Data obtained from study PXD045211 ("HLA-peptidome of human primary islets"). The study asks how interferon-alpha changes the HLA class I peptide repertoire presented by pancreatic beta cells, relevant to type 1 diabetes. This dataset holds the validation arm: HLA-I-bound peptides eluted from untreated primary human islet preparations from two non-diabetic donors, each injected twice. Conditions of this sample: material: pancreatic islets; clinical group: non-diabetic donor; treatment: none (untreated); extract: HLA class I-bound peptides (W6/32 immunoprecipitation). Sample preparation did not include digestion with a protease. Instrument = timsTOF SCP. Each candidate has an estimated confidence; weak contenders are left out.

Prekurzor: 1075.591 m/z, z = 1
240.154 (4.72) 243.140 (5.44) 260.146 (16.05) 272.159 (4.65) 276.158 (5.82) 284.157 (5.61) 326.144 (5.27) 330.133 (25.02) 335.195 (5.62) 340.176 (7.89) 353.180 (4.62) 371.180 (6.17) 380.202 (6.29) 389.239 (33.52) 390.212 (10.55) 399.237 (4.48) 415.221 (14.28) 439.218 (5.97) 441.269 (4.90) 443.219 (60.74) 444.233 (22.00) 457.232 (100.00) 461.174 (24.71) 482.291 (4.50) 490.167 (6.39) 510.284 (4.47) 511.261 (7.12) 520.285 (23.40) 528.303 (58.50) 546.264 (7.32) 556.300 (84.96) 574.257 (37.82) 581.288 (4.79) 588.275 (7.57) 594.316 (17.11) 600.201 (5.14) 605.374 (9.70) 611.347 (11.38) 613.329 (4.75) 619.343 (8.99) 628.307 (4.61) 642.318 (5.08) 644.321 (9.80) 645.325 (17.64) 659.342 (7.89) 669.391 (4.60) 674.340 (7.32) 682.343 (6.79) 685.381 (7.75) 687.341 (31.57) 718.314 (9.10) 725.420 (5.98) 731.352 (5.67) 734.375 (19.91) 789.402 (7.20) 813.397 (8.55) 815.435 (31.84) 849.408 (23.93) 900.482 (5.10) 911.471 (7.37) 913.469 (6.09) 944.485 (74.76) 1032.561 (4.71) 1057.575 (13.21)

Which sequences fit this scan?
IIDDVMKEL - secure, 99%

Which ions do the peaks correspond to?
MK internal: 260.146
DDV internal: 330.133
y3: 389.239
b4-H2O: 439.218
IDDV internal: 443.219
b4: 457.232
DDVM internal: 461.174
y4: 520.285
a5: 528.303
b5: 556.300
y5: 619.343
a6: 659.342
b6: 687.341
y6: 734.375
b7: 815.435
y7: 849.408
b8: 944.485
parent-H2O: 1057.575

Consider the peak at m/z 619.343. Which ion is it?
The peak at m/z 619.343 comes from y5, that is, the last 5 residues (VMKEL), charge 1+.

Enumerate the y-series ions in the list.
y3, y4, y5, y6 and y7.